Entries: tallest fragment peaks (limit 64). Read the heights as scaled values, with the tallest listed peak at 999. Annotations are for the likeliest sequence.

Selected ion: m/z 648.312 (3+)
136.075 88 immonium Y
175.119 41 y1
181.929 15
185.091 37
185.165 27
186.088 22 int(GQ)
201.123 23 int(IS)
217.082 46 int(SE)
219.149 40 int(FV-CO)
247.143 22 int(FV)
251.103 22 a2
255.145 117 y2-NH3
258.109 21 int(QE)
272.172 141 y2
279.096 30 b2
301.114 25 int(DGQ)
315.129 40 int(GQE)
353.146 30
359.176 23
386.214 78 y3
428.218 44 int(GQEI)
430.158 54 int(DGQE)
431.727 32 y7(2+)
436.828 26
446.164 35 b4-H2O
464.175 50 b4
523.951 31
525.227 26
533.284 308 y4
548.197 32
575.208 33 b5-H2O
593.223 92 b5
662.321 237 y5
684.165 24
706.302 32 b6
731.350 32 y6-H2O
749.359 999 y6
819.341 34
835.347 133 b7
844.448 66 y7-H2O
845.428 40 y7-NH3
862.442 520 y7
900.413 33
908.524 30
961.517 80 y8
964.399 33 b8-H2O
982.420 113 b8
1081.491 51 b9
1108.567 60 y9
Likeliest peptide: YDGQEIEFVISEFNPR
How sure: 99%
PTMs: none; Formula: C88H127N21O29; Calculated monoisotopic mass: 1941.9109 Da; Explained intensity: 91%; Cleavages seen: 13 of 15; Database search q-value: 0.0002; Protein match: 4-hydroxy-3-methylbut-2-enyl diphosphate reductase (ispH, B0MJ43); Residues: 425-440; Species: Anaerostipes caccae; Observed mass: 1941.914 Da

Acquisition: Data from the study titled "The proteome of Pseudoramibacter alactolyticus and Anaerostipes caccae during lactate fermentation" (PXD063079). Organisms in this study: Anaerostipes caccae and Pseudoramibacter alactolyticus. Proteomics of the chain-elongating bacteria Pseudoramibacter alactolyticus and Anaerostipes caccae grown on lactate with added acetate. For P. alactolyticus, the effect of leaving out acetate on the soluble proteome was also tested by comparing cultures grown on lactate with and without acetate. Conditions of this sample: material: cells; time: mid-exponential phase. Digestion of the proteins employed trypsin. Setup: Q Exactive, HCD.